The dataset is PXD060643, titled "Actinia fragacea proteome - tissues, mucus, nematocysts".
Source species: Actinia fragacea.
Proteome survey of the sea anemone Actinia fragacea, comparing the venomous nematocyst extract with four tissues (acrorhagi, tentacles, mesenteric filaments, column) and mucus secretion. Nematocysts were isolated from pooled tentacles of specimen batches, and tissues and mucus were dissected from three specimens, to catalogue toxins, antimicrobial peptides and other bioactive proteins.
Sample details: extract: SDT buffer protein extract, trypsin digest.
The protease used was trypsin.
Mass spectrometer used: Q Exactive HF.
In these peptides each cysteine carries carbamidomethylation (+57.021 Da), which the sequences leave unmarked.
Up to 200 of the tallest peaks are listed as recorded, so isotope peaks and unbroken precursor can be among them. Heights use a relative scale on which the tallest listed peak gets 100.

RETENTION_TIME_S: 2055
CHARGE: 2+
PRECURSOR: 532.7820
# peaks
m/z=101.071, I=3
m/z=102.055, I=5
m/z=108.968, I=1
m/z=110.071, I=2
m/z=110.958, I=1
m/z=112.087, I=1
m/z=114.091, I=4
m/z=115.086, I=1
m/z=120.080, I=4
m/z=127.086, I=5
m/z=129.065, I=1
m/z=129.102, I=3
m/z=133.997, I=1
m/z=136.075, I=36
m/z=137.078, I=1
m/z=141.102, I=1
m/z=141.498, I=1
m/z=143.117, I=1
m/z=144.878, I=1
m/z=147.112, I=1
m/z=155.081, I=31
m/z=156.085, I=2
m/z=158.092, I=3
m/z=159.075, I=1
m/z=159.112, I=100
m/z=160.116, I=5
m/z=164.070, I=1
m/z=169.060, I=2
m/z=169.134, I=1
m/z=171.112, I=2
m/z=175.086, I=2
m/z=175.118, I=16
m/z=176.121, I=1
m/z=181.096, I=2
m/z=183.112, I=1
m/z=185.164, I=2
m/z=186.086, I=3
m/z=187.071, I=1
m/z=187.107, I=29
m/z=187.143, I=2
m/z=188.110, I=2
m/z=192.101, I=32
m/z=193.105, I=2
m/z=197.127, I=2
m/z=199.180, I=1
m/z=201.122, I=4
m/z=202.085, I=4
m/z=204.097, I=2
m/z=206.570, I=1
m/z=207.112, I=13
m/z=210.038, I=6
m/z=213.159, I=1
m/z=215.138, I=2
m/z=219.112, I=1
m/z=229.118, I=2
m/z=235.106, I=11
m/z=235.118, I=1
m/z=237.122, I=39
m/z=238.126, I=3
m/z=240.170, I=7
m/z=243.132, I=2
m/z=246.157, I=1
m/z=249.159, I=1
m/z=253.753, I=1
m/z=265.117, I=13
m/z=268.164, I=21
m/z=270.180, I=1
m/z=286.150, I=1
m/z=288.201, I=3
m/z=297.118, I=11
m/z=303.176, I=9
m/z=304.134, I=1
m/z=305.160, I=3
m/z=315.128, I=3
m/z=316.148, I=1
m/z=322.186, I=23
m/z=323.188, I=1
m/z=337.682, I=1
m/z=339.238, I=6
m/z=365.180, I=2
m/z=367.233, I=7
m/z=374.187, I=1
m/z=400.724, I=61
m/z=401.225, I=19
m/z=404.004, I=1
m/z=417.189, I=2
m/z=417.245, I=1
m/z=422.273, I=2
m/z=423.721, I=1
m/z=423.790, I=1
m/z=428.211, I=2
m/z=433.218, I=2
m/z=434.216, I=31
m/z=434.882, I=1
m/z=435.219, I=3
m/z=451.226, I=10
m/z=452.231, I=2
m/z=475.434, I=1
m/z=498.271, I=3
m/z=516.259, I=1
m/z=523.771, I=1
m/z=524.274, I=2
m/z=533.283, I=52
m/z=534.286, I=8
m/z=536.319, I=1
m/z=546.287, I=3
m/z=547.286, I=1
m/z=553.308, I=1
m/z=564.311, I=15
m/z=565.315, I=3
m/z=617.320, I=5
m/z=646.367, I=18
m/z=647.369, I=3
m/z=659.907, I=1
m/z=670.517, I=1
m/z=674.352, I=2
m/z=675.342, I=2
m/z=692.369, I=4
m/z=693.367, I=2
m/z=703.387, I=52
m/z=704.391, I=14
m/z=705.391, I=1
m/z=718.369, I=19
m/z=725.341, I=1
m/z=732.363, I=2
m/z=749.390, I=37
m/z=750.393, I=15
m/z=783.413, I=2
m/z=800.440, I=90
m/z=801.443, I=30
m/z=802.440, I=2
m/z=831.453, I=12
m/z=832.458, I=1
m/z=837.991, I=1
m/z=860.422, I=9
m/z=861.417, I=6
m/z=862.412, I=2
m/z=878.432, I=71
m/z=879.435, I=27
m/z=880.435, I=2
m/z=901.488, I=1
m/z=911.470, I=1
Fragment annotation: 175.118 (y1), 246.157 (y2), 303.176 (y3), 434.216 (y4), 646.367 (y6), 703.387 (y7), 800.440 (y8), 400.724 (y8(2+)), 901.488 (y9), 265.117 (b2), 158.092 (y1-NH3), 286.150 (y3-NH3), 417.189 (y4-NH3), 516.259 (y5-NH3), 783.413 (y8-NH3), 237.122 (a2), 523.771 (precursor-H2O(2+)), 268.164 (internal PGI), 270.180 (internal GIV), 367.233 (internal PGIV), 498.271 (internal PGIVM), 112.087 (R-NH3 immonium), 136.075 (Y immonium), 137.078 (Y immonium+i), 176.121 (y1+i), 238.126 (a2+i), 401.225 (y8(2+)+i), 435.219 (y4+i), 524.274 (precursor-H2O(2+)+i), 647.369 (y6+i), 704.391 (y7+i), 705.391 (y7+2i), 801.443 (y8+i), 802.440 (y8+2i)
Leading candidate: YTPGIVMGAR - confident, 99%
PTMs: none
Calculated monoisotopic mass: 1063.5485 Da
Mass error: +0.9 ppm
Bond coverage: 8 of 9
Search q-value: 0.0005
Neutral mass: 1063.549 Da